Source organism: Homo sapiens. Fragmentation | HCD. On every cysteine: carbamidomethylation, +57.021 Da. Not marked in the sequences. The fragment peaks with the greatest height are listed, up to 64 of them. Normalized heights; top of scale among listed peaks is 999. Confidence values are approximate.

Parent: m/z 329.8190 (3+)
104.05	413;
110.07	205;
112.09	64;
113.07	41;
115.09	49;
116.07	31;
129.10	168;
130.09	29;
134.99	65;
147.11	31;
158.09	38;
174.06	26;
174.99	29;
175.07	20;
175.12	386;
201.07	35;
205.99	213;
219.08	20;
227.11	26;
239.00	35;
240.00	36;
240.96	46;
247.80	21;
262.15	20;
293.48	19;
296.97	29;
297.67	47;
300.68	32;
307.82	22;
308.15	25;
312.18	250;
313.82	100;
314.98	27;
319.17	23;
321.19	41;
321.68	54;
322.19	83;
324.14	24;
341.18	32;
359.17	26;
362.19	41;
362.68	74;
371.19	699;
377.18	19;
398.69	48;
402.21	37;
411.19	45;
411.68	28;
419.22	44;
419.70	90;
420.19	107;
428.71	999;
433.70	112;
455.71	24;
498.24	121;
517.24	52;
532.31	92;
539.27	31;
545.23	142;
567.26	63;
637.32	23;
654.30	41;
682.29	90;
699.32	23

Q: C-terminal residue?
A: It is arginine (R).

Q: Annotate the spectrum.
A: 104.05 [imm. M], 110.07 [imm. H], 112.09 [imm. R-NH3], 158.09 [y(1)-NH3], 175.12 [y(1)], 219.08 [a(2)], 247.80 [y(6)+++], 312.18 [y(2)], 319.17 [y(5)-NH3++], 324.14 [precursor-NH3+++], 359.17 [internal-DSR], 362.19 [y(6)-H2O++], 362.68 [y(6)-NH3++], 371.19 [y(6)++], 419.70 [y(7)-H2O++], 420.19 [y(7)-NH3++], 428.71 [y(7)++], 498.24 [y(4)], 637.32 [y(5)-NH3]

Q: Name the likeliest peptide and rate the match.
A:
#1 MDSRGEHR - 98%